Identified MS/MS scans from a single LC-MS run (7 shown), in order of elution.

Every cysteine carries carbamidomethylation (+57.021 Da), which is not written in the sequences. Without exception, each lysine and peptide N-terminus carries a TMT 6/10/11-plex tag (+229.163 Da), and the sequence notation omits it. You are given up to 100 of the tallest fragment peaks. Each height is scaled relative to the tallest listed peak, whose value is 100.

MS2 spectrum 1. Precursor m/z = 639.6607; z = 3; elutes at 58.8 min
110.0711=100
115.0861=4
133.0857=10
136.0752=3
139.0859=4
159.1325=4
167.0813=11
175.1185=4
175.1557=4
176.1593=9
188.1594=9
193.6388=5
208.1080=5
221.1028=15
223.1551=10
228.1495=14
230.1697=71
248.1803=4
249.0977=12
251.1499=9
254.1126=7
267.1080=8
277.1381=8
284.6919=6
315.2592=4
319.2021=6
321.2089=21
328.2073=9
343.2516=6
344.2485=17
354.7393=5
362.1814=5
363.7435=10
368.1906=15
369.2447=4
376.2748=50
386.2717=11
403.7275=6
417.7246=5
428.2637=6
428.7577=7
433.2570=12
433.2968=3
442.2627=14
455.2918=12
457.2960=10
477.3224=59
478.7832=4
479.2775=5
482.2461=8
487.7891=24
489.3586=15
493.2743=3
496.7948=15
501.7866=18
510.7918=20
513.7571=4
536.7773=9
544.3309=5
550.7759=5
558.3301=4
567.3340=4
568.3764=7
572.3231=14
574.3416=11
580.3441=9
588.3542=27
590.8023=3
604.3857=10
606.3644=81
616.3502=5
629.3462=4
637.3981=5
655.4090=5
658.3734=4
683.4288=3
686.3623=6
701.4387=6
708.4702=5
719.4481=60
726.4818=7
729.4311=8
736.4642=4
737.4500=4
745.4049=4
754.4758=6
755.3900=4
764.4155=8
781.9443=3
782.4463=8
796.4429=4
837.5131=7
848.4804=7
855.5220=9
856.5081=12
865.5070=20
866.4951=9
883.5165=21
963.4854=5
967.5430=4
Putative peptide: RS[+79.9663]LS[+79.9663]VEHLETK (99%)
Mods: phosphorylation on S2 and phosphorylation on S4 | Calculated monoisotopic mass: 1915.9575 Da | Mass error: +1.4 ppm | Matched intensity: 52% | From protein: Tyrosine-protein phosphatase non-receptor type 3 (PTPN3, P26045) | Position in protein: 356-366 | Species: Homo sapiens
Fragment assignments: 110.0711 -> H immonium; 606.3644 -> y3; 230.1697 -> tag ion; 719.4481 -> y4; 477.3224 -> y2; 376.2748 -> y1; 588.3542 -> y3-H2O; 368.1906 -> b4-H3PO4++; 228.1495 -> b2-H3PO4++; 249.0977 -> internal EH-H2O; 455.2918 -> b2-H3PO4; 856.5081 -> y5; 386.2717 -> b1; 223.1551 -> internal HL-CO; 251.1499 -> internal HL; 482.2461 -> b6-H3PO4++; 277.1381 -> b2++; 267.1080 -> internal EH; 428.7577 -> y5++; 568.3764 -> b3-H3PO4; 701.4387 -> y4-H2O; 284.6919 -> b3-H3PO4++; 963.4854 -> b6-H3PO4; 417.7246 -> b5-H3PO4++; 550.7759 -> b7-H3PO4++; 193.6388 -> b1++; 967.5430 -> y6-H2O; 493.2743 -> y6++

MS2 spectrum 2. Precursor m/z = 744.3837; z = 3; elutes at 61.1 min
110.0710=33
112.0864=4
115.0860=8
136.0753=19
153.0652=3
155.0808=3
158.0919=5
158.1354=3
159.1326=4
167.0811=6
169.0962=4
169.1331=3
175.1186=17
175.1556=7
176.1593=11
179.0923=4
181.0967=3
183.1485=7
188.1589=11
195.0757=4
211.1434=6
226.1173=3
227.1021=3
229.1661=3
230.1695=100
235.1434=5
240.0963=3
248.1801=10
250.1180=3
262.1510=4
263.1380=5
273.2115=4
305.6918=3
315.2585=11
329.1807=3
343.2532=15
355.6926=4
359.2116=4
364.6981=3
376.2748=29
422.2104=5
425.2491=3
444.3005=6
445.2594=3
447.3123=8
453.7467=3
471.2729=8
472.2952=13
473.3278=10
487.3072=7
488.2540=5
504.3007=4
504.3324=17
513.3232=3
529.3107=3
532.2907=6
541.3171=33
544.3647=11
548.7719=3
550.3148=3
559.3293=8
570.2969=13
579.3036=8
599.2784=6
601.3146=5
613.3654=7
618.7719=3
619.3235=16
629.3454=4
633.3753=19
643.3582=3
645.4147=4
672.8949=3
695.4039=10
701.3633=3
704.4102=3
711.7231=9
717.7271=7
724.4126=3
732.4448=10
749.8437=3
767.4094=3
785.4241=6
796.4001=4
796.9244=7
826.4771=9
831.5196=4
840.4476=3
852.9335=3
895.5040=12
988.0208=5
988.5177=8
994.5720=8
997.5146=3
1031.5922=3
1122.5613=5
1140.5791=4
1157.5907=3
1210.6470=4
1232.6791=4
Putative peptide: IES[+79.9663]PERTDVYVEQK (85%) or IESPERT[+79.9663]DVYVEQK (10%)
Mods: phosphorylation on S3 | Calculated monoisotopic mass: 2230.1288 Da | Mass error: +0.2 ppm | Matched intensity: 45% | From protein: Zinc finger and BTB domain-containing protein 34 (ZBTB34, Q8NCN2) | Position in protein: 461-474 | Species: Homo sapiens
Fragment assignments, taking the likeliest candidate: 230.1695 -> tag ion; 541.3171 -> b3-H3PO4; 376.2748 -> y1; 136.0753 -> Y immonium; 633.3753 -> y3; 504.3324 -> y2; 343.2532 -> b1; 570.2969 -> b8-H3PO4++; 472.2952 -> b2; 895.5040 -> y5; 315.2585 -> a1; 732.4448 -> y4; 711.7231 -> p-H3PO4+++; 994.5720 -> y6; 796.9244 -> y11++; 487.3072 -> y2-NH3; 444.3005 -> a2; 599.2784 -> internal PERTD; 112.0864 -> R-NH3 immonium; 1210.6470 -> y8; 701.3633 -> b10-H3PO4++; 767.4094 -> b5-H3PO4

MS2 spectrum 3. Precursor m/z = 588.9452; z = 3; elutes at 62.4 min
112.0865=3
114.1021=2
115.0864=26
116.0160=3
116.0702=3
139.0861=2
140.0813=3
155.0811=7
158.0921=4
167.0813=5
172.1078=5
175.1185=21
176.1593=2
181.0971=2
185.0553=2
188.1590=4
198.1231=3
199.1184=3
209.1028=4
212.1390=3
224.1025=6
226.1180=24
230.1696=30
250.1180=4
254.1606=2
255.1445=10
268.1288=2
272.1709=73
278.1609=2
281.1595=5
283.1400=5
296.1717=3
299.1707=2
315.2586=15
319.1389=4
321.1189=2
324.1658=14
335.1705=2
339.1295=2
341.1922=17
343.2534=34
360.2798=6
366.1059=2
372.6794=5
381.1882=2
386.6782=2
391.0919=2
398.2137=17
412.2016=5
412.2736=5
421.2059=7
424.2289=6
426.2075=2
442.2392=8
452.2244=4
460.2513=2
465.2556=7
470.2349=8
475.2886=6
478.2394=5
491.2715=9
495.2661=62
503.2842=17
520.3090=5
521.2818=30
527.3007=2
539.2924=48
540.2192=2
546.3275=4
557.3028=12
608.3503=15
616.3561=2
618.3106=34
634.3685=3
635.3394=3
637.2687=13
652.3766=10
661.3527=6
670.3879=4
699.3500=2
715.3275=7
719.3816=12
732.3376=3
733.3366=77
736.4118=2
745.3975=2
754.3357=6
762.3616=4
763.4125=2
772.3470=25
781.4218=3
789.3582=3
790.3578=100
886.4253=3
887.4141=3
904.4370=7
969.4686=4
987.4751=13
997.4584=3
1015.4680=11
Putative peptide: LCDDGPQLPTS[+79.9663]PR (98%)
Mods: phosphorylation on S11 | Calculated monoisotopic mass: 1763.8116 Da | Mass error: +1.2 ppm | Matched intensity: 62% | From protein: Vinexin (SORBS3, O60504) | Position in protein: 520-532 | Species: Homo sapiens
Fragment assignments: 790.3578 -> b5; 733.3366 -> b4; 272.1709 -> y2; 539.2924 -> y5-H3PO4; 343.2534 -> b1; 618.3106 -> b3; 230.1696 -> tag ion; 772.3470 -> b5-H2O; 226.1180 -> internal PQ; 175.1185 -> y1; 503.2842 -> b2; 341.1922 -> y3-H3PO4; 315.2586 -> a1; 637.2687 -> y5; 987.4751 -> a7; 1015.4680 -> b7; 652.3766 -> y6-H3PO4; 255.1445 -> y2-NH3; 442.2392 -> y4-H3PO4; 155.0811 -> internal GP; 715.3275 -> b4-H2O; 475.2886 -> a2; 283.1400 -> internal GPQ; 158.0921 -> y1-NH3; 319.1389 -> y5++; 762.3616 -> a5; 997.4584 -> b7-H2O; 112.0865 -> R-NH3 immonium; 887.4141 -> b6; 732.3376 -> y6-H2O; 198.1231 -> internal PQ-CO; 254.1606 -> y2-H2O; 366.1059 -> internal PTS[+79.9663]; 540.2192 -> y4; 391.0919 -> internal CDD

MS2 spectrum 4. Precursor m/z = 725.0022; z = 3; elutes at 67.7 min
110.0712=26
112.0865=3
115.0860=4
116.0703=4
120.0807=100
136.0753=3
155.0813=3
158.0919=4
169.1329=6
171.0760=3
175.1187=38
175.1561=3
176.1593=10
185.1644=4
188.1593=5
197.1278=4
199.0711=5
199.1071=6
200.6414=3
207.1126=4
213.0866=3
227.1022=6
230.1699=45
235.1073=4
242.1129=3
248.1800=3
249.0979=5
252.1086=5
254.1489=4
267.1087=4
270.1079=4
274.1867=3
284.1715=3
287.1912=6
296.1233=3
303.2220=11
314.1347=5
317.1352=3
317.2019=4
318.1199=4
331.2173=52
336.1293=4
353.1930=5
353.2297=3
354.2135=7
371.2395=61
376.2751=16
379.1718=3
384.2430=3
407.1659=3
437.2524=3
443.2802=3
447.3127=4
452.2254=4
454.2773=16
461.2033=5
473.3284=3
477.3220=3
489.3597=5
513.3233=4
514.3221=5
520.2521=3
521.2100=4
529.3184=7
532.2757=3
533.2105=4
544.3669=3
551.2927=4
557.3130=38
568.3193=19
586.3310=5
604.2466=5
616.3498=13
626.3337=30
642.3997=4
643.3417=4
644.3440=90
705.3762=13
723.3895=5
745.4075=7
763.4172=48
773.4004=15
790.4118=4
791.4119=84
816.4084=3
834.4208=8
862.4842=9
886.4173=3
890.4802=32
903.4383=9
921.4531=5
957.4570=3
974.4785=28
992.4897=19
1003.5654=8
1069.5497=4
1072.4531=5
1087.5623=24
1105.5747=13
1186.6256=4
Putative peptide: TPESFVLAS[+79.9663]EHNT[+79.9663]PVR (99%)
Mods: phosphorylation on S9 and phosphorylation on T13 | Calculated monoisotopic mass: 2171.9857 Da | Mass error: -0.4 ppm | Matched intensity: 73% | From protein: Tyrosine-protein phosphatase non-receptor type 12 (PTPN12, Q05209) | Position in protein: 681-696 | Species: Homo sapiens
Fragment assignments: 120.0807 -> F immonium; 644.3440 -> b4; 791.4119 -> b5; 371.2395 -> y3; 331.2173 -> b1; 763.4172 -> a5; 230.1699 -> tag ion; 557.3130 -> b3; 175.1187 -> y1; 890.4802 -> b6; 626.3337 -> b4-H2O; 110.0712 -> H immonium; 568.3193 -> y5-H3PO4; 454.2773 -> y4-H3PO4; 773.4004 -> b5-H2O; 616.3498 -> a4; 705.3762 -> y6-H3PO4; 303.2220 -> a1; 862.4842 -> a6; 834.4208 -> y7-H3PO4; 1003.5654 -> b7; 529.3184 -> a3; 354.2135 -> y3-NH3; 199.1071 -> internal PE-CO; 227.1022 -> internal PE; 169.1329 -> internal PV-CO; 249.0979 -> internal EH-H2O; 252.1086 -> internal HN; 314.1347 -> internal PES; 353.1930 -> y6-H3PO4++; 461.2033 -> internal PESF; 1072.4531 -> y9-H3PO4; 197.1278 -> internal PV; 158.0919 -> y1-NH3; 235.1073 -> internal SF; 207.1126 -> internal SF-CO; 267.1087 -> internal EH; 296.1233 -> internal PES-H2O; 274.1867 -> y2; 353.2297 -> y3-H2O; 112.0865 -> R-NH3 immonium

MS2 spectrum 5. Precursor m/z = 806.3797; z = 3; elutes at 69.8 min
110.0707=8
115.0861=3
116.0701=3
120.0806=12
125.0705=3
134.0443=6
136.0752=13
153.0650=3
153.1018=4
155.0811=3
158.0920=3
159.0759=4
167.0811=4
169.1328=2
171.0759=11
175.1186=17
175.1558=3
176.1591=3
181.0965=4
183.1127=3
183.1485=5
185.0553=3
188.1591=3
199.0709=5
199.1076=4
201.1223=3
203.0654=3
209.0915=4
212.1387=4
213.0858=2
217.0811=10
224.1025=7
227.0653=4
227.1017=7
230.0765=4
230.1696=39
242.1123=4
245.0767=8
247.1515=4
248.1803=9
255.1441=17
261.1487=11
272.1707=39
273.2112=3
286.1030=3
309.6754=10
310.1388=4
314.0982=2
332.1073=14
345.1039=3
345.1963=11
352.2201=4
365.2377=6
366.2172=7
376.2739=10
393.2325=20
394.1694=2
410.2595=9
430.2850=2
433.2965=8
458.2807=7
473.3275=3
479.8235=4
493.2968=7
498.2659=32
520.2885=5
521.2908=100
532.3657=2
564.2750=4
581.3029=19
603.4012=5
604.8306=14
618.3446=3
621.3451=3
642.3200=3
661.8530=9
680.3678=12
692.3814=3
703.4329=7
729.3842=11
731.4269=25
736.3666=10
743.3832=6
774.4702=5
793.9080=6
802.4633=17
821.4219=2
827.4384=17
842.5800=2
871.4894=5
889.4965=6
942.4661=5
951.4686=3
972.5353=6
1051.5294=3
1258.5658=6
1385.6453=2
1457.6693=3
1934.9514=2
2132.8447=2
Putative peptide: YQPLASTASDNDFVT[+79.9663]PEPR (99%)
Mods: phosphorylation on T15 | Calculated monoisotopic mass: 2416.1151 Da | Mass error: +0.9 ppm | Matched intensity: 58% | From protein: Condensin complex subunit 1 (NCAPD2, Q15021) | Position in protein: 1325-1343 | Species: Homo sapiens
Fragment assignments: 521.2908 -> b2; 272.1707 -> y2; 230.1696 -> tag ion; 498.2659 -> y4; 731.4269 -> b4; 393.2325 -> b1; 581.3029 -> y5-H3PO4; 802.4633 -> b5; 175.1186 -> y1; 827.4384 -> y7-H3PO4; 255.1441 -> y2-NH3; 136.0752 -> Y immonium; 120.0806 -> F immonium; 680.3678 -> y6-H3PO4; 703.4329 -> a4; 493.2968 -> a2; 227.1017 -> internal PE; 1258.5658 -> y11-H3PO4; 365.2377 -> a1; 972.5353 -> b7-H2O; 889.4965 -> b6; 942.4661 -> y8-H3PO4; 871.4894 -> b6-H2O; 774.4702 -> a5; 230.0765 -> internal DN; 209.0915 -> internal PE-H2O; 159.0759 -> internal AS; 199.1076 -> internal PE-CO; 158.0920 -> y1-NH3; 618.3446 -> b3; 345.1039 -> internal DND; 203.0654 -> internal SD; 185.0553 -> internal SD-H2O

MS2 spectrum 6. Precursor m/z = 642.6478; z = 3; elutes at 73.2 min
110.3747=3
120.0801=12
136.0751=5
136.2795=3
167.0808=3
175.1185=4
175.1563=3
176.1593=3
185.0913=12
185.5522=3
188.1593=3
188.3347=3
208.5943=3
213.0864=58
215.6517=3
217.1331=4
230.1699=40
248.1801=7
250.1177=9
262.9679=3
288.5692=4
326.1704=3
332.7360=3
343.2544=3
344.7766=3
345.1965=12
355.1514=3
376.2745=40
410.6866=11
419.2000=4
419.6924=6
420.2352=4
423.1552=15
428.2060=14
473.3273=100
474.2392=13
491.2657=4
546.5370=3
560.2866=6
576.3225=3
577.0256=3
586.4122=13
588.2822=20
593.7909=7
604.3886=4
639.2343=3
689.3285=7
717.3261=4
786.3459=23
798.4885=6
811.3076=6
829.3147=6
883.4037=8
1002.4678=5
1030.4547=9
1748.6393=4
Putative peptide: DENES[+79.9663]PFPDIPK (99%)
Mods: phosphorylation on S5 | Calculated monoisotopic mass: 1924.9225 Da | Mass error: -0.5 ppm | Matched intensity: 66% | From protein: Protein mono-ADP-ribosyltransferase PARP4 (PARP4, Q9UKK3) | Position in protein: 1182-1193 | Species: Homo sapiens
Fragment assignments: 473.3273 -> y2; 213.0864 -> internal PD; 230.1699 -> tag ion; 376.2745 -> y1; 786.3459 -> b5-H3PO4; 588.2822 -> b3; 474.2392 -> b2; 586.4122 -> y3; 120.0801 -> F immonium; 185.0913 -> internal PD-CO; 345.1965 -> b1; 883.4037 -> b6-H3PO4; 689.3285 -> a4; 798.4885 -> y5; 560.2866 -> a3; 717.3261 -> b4; 326.1704 -> internal PDI

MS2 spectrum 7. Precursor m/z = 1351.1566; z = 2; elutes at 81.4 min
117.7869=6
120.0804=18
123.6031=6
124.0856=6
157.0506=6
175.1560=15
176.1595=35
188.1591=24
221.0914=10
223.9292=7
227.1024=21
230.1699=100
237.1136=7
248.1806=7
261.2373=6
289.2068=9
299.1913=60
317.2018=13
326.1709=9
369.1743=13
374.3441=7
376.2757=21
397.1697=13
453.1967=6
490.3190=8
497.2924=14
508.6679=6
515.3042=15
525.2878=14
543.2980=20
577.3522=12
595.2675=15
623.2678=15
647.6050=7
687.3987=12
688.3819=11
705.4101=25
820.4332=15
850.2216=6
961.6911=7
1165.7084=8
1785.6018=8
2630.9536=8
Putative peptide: S[+79.9663]PEPEVLSTQEDLFDQSNK (90%)
Mods: phosphorylation on S1 | Calculated monoisotopic mass: 2700.2937 Da | Mass error: +1.8 ppm | Matched intensity: 47% | From protein: TP53-binding protein 1 (TP53BP1, Q12888) | Position in protein: 294-312 | Species: Homo sapiens
Fragment assignments: 230.1699 -> tag ion; 705.4101 -> y4; 376.2757 -> y1; 120.0804 -> F immonium; 623.2678 -> b3; 595.2675 -> a3; 820.4332 -> y5; 525.2878 -> b3-H3PO4; 369.1743 -> a1; 397.1697 -> b1; 577.3522 -> y3; 687.3987 -> y4-H2O; 688.3819 -> y4-NH3; 326.1709 -> internal PEV; 490.3190 -> y2; 453.1967 -> internal PEPE

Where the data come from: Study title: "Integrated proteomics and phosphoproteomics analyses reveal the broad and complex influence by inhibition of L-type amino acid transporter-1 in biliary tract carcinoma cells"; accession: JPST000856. The material is from Homo sapiens. Cells treated with JPH203 for 1 day; proteins digested, TMT-labelled, phosphopeptides enriched by immobilized metal affinity chromatography (IMAC) or whole proteome analysed; fractionated; LC-MS/MS on Q Exactive with MS2-based TMT quantitation. Sample details: strain: KKU-100; material: biliary tract cancer cells; extract: IMAC phosphopeptide enrichment. For digestion, trypsin was used. Data were collected on Q Exactive.